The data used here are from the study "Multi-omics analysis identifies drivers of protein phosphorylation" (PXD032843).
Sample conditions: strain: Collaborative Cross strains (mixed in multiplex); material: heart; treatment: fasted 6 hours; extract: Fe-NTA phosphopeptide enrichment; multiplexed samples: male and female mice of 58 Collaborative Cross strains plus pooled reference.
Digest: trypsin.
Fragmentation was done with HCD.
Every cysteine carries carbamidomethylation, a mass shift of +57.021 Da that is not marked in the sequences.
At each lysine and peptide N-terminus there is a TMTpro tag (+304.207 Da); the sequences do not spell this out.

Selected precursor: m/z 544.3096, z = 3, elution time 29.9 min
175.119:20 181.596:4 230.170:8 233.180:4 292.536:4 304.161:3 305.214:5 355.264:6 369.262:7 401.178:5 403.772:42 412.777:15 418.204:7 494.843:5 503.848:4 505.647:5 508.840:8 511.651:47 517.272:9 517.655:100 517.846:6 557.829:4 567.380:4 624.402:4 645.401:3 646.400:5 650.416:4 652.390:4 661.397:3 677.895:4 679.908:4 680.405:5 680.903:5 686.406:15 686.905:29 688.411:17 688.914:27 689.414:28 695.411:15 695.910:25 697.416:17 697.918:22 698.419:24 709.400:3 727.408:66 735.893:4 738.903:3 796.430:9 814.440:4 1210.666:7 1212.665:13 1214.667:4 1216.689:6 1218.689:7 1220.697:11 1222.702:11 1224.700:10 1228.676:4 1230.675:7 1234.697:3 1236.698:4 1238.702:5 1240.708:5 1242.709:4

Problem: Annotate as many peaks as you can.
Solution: 175.119 y1 +R, 304.161 y2 +E, 418.204 y3 +N, 517.272 y4 +V, 727.408 y6 +PI, 369.262 b1 2+ +K, 557.829 b4 2+ +S[+79.9663]PI, 401.178 y3-NH3, 709.400 y6-H2O, 796.430 y7-H3PO4, 403.772 b2-H3PO4 2+, 508.840 b4-H3PO4 2+, 511.651 prec-H3PO4 3+, 305.214 intact tag

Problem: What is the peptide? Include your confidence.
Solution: KS[+79.9663]PIVNER (99%)

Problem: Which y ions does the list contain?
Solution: y1, y2, y3, y4 and y6.

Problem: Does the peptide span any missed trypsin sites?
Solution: 1, on the C-terminal side of K1.

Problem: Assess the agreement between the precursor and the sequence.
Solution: Against the calculated m/z of 544.3106, the error is -1.9 ppm.